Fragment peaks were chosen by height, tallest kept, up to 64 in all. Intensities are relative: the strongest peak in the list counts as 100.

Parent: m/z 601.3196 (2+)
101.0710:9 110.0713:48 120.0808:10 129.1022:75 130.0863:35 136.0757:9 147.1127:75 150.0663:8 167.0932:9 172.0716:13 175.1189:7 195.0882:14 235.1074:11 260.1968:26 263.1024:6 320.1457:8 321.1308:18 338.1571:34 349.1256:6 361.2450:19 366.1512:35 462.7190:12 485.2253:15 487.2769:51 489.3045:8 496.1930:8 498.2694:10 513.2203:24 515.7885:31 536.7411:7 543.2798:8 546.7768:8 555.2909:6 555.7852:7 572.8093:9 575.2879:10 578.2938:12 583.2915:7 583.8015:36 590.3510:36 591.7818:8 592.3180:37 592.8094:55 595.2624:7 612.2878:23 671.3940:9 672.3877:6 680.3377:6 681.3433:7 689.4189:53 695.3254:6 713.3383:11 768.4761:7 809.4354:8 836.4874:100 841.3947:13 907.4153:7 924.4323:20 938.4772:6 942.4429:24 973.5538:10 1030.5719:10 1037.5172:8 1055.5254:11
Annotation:
147.1127,y1+
260.1968,y2+
361.2450,y3+
489.3045,y4+
590.3510,y5+
689.4189,y6+
836.4874,y7+
973.5538,y8+
487.2769,y8++
1030.5719,y9+
515.7885,y9++
572.8093,y10++
172.0716,b2+
366.1512,b4+
513.2203,b5+
612.2878,b6+
713.3383,b7+
841.3947,b8+
942.4429,b9+
1055.5254,b10+
129.1022,y1-H2O+
130.0863,y1-NH3+
672.3877,y6-NH3+
349.1256,b4-NH3+
496.1930,b5-NH3+
595.2624,b6-NH3+
695.3254,b7-H2O+
924.4323,b9-H2O+
462.7190,b9-H2O++
1037.5172,b10-H2O+
338.1571,a4+
485.2253,a5+
592.3180,precursor-H2O++
592.8094,precursor-NH3++
167.0932,int(GH-CO)
195.0882,int(GH)
101.0710,imm Q
110.0713,imm H
120.0808,imm F
Top candidate: GNGHFVTQTLK 99%
PTMs: none
Molecular formula: C53H84N16O16
Calculated monoisotopic mass: 1200.6251 Da
Precursor mass error: -0.4 ppm
Explained intensity: 81%
Cleavages seen: 10 of 10

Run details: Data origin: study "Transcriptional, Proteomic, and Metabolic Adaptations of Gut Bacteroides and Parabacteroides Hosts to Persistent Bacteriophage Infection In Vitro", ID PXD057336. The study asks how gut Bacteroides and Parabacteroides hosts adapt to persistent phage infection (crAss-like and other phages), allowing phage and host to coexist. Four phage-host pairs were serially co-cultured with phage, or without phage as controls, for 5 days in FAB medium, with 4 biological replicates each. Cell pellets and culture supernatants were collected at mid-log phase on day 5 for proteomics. enzyme=trypsin. Spectra were recorded on Orbitrap Exploris 480 using HCD fragmentation.